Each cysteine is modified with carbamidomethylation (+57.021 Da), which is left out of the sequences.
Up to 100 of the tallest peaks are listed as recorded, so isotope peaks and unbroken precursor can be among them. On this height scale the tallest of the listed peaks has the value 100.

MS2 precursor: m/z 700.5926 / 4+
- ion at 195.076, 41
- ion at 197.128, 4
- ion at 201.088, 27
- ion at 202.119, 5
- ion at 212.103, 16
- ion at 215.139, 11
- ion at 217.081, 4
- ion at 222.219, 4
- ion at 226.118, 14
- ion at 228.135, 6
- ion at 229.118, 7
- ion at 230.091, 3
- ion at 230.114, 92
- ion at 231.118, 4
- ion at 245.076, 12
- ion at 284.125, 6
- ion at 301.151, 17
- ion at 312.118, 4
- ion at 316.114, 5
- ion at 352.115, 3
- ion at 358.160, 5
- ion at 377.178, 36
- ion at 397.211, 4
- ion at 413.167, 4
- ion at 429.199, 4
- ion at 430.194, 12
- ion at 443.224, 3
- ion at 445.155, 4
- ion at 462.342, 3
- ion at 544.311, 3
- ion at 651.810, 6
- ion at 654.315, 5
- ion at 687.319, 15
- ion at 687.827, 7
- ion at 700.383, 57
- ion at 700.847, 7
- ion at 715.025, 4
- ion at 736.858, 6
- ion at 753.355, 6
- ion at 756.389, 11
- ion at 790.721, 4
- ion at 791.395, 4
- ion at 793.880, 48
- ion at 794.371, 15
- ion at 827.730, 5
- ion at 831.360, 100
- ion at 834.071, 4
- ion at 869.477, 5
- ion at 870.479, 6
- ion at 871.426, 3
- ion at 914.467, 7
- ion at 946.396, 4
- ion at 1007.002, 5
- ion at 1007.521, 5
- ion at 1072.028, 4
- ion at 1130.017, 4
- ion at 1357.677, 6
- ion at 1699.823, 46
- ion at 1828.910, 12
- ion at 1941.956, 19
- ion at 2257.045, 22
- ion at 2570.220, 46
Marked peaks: y3 +SDR 377.178 | y7 831.360 | y8 +D 946.396 | y11²⁺ +SLR 651.810 | y12²⁺ +A 687.319 | y13²⁺ +V 736.858 | y14²⁺ +N 793.880 | y15 +I 1699.823 | y16²⁺ +K 914.467 | y17 +N 1941.956 | y18²⁺ +A 1007.002 | y20 +DE 2257.045 | y21³⁺ +I 790.721 | y23 +AE 2570.220 | b2 +TQ 230.114 | b3 +A 301.151 | b4 +E 430.194 | b2-H2O 212.103 | b3-NH3 284.125 | b4-NH3 413.167 | a2 202.119 | int(AE) 201.088 | int(DE-CO) 217.081 | int(PQ) 226.118 | int(IN) 228.135 | int(ID) 229.118 | int(DE) 245.076 | int(DEA) 316.114 | int(EID) 358.160 | int(AEID) 429.199 | int(EANK) 443.224 | b2+i 231.118
Match: TQAEIDEANKINVASLRDPQNDSDR (secure)
Mods: none | Chemical formula: C113H187N37O46 | Bond coverage: 15 of 24 | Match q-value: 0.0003 | Protein match: Cytochrome b-c1 complex subunit Rieske, mitochondrial (BJF96_g3603, A0A2J8D5G8) | Species: Verticillium dahliae | Measured neutral mass: 2798.341 Da

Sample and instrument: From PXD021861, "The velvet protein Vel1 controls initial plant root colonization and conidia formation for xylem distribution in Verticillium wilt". The specimen is from Verticillium dahliae JR2. Conditions of this sample: strain: JR2; material: mycelium; medium: potato dextrose medium; time: 72 h growth; extract: GFP-Trap affinity pull-down. The enzyme used for digestion was trypsin. Measured on Q Exactive HF. Peaks come from MaxQuant's processed lists, in which most multiply charged fragments are given as 1+.